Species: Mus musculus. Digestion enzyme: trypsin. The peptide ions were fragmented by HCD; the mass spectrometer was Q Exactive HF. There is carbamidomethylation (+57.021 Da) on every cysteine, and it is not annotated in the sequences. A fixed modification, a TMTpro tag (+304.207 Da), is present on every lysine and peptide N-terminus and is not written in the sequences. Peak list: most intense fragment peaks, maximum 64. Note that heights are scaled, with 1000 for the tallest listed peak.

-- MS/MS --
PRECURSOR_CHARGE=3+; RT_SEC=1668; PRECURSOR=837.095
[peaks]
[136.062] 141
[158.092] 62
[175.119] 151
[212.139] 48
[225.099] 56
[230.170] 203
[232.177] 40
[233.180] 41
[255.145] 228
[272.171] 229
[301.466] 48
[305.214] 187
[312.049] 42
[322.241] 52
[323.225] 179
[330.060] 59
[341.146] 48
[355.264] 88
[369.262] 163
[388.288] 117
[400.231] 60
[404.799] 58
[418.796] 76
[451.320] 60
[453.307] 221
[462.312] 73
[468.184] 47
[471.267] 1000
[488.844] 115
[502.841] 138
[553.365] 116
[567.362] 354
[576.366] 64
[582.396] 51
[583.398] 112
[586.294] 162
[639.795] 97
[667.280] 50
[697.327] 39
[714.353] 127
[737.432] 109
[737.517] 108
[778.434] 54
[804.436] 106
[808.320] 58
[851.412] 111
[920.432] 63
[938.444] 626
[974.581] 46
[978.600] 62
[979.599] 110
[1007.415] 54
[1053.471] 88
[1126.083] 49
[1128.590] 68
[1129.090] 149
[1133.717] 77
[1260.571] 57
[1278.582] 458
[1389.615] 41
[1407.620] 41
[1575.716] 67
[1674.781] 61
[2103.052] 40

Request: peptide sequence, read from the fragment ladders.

A neutral mass of 2508.263 Da follows from the precursor at m/z 837.095 with charge 3+.

From the C-terminus, the y series, with water plus one proton (19.018) as its origin:
y1 175.119: +156.101 = R
y2 272.171: +97.052 = P
y3 400.231: +128.060 = Q
y4 471.267: +71.036 = A
y5 586.294: +115.027 = D
y6 714.353: +128.059 = Q
y7 851.412: +137.059 = H
y8 938.444: +87.032 = S
y9 1053.471: +115.027 = D
y11 1278.582: +225.111 = a gap (could be P + Q, in either order)
y12 1407.620: +129.038 = E
Going from the last y ion to the whole peptide (MH+): 1101.65 = unidentified residues

Putting the steps together: (1101.65 Da)E(225.111 Da)DSHQDAQPR. This is not a full sequence.

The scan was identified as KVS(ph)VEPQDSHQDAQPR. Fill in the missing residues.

(tmtpro)-K(tmtpro)VS(ph)V weighs 1101.644, for the gap of 1101.65.
PQ weighs 225.111, for the gap of 225.111.
Whole peptide: calculated 2508.262 Da, measured 2508.263.

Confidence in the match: 99%
Matched peaks: y4 at 471.27 | y8 at 938.44 | y11 at 1278.58 | b5-H3PO4++ at 567.36 | y2 at 272.17 | y2-NH3 at 255.15 | b3-H3PO4++ at 453.31 | whole tag at 305.21 | b1++ at 369.26 | y5 at 586.29 | y1 at 175.12 | b4-H3PO4++ at 502.84 | y6 at 714.35 | y7 at 851.41 | b8-H3PO4++ at 737.43 | b1 at 737.52 | precursor-H3PO4+++ at 804.44 | y11++ at 639.80 | y9 at 1053.47 | b5-H3PO4 at 1133.72 | b2++ at 418.80 | y14-H3PO4 at 1575.72 | y8-H2O at 920.43 | y1-NH3 at 158.09 | y15-H3PO4 at 1674.78 | y3 at 400.23 | y11-H2O at 1260.57 | int. SH at 225.10 | int. PQD at 341.15 | int. QDSH at 468.18 | y12 at 1407.62 | y12-H2O at 1389.62 | y6-NH3 at 697.33